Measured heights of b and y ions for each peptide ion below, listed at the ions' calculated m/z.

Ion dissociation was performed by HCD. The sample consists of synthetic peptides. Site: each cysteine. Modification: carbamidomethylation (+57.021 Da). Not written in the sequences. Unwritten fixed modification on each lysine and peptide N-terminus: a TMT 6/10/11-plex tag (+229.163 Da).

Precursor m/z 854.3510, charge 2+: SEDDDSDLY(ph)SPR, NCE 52
175.119 100 y1
272.172 76 y2
317.202 39 b1
359.204 15 y3
446.245 26 b2
561.272 44 b3
602.233 6 y4
676.299 44 b4
715.317 21 y5
791.326 48 b5
878.358 7 b6
917.376 5 y7
993.385 44 b7

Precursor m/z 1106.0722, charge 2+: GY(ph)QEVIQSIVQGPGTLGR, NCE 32
175.119 49 y1
232.140 29 y2
287.192 29 b1
530.221 29 b2
600.346 39 y6
657.368 100 y7
658.280 21 b3
785.426 55 y8
787.323 52 b4
884.495 58 y9
886.391 86 b5
997.579 31 y10
999.475 71 b6
1084.611 57 y11
1127.534 43 b7
1212.670 68 y12
1325.754 57 y13
1327.650 22 b9
1424.822 21 y14
1426.718 38 b10
1553.865 18 y15
1554.777 41 b11

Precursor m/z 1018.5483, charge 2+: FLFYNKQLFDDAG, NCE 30
377.239 22 b1
490.323 23 b2
636.381 15 b6 2+
637.283 2 y6
637.391 16 b3
700.411 33 b7 2+
756.953 37 b8 2+
800.454 8 b4
830.487 26 b9 2+
888.000 68 b10 2+
914.497 6 b5
945.514 100 b11 2+
981.032 21 b12 2+
1122.599 5 y8
1236.642 7 y9
1271.755 2 b6
1399.706 9 y10
1546.774 8 y11
1659.858 4 y12

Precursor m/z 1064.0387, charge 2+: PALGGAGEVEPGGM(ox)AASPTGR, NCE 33
175.119 14 y1
232.140 11 y2
327.223 3 b1
333.188 2 y3
398.260 91 b2
430.241 42 y4
511.344 100 b3
517.273 22 y5
568.366 34 b4
588.310 11 y6
625.387 24 b5
659.347 12 y7
696.424 34 b6
753.446 10 b7
806.383 2 y8
863.404 2 y9
882.488 39 b8
920.425 1 y10
981.557 28 b9
1017.478 48 y11
1110.599 82 b10
1146.521 7 y12
1207.652 1 b11
1245.589 5 y13
1264.673 2 b12
1321.695 3 b13
1431.653 4 y15
1468.730 1 b14
1502.690 2 y16
1559.712 2 y17
1610.805 1 b16
1616.733 8 y18
1697.837 2 b17
1729.817 2 y19

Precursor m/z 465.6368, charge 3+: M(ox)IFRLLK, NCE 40
245.184 2 y2 2+
376.276 100 y1
377.206 12 b1
379.776 4 y4 2+
397.233 2 b4 2+
453.310 11 y5 2+
489.360 83 y2
490.290 12 b2
509.852 20 y6 2+
602.444 47 y3
637.358 2 b3

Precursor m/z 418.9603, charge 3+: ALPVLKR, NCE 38
175.119 47 y1
266.692 2 y2 2+
301.207 30 b1
323.234 2 y3 2+
414.291 100 b2
421.295 31 y5 2+
477.837 12 y6 2+
511.344 4 b3
532.377 2 y2
540.881 19 b6 2+
610.413 17 b4
645.461 1 y3
723.497 3 b5
841.582 8 y5

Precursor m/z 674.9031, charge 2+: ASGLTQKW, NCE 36
205.097 3 y1
301.207 92 b1
388.239 47 b2
445.261 64 b3
558.345 100 b4
562.355 89 y2
572.858 96 b7 2+
659.393 79 b5
690.414 62 y3
787.451 81 b6
791.461 74 y4
904.545 18 y5
961.567 53 y6
1048.599 88 y7

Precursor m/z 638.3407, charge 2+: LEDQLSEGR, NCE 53
175.119 69 y1
232.140 96 y2
343.254 50 b1
361.183 10 y3
448.215 12 y4
472.297 40 b2
561.299 4 y5
587.324 100 b3
689.358 11 y6
715.382 20 b4
804.385 2 y7

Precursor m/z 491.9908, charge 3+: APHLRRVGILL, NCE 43
132.102 40 y1
245.186 25 y2
268.163 30 b3 2+
301.207 100 b1
324.705 5 b4 2+
398.260 35 b2
402.756 12 b5 2+
470.327 5 y8 2+
480.806 5 b6 2+
530.341 10 b7 2+
535.319 27 b3
538.856 5 y9 2+
558.851 15 b8 2+
587.383 22 y10 2+
615.393 10 b9 2+
648.403 8 b4
670.461 8 y6
1059.674 8 b7

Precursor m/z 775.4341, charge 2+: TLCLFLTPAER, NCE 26
175.119 88 y1
304.162 7 y2
331.218 45 b1
444.302 42 b2
472.251 53 y4
573.299 26 y5
604.333 28 b3
686.383 21 y6
717.417 33 b4
833.452 36 y7
864.485 30 b5
946.536 24 y8
977.569 55 b6
1078.617 100 b7
1106.566 40 y9
1219.650 35 y10
1246.707 8 b9
1375.749 53 b10

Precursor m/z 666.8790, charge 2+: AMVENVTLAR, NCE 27
175.119 100 y1
246.156 7 y2
301.207 39 b1
432.248 30 b2
460.288 9 y4
531.316 10 b3
660.359 40 b4
673.399 25 y6
774.402 20 b5
802.442 12 y7
873.470 23 b6
901.510 15 y8
974.518 17 b7
1032.551 22 y9
1158.639 22 b9

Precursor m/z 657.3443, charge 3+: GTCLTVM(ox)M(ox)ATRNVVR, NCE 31
175.119 100 y1
661.354 17 b4
762.402 33 b5
848.923 17 b13 2+
861.470 17 b6
898.457 33 b14 2+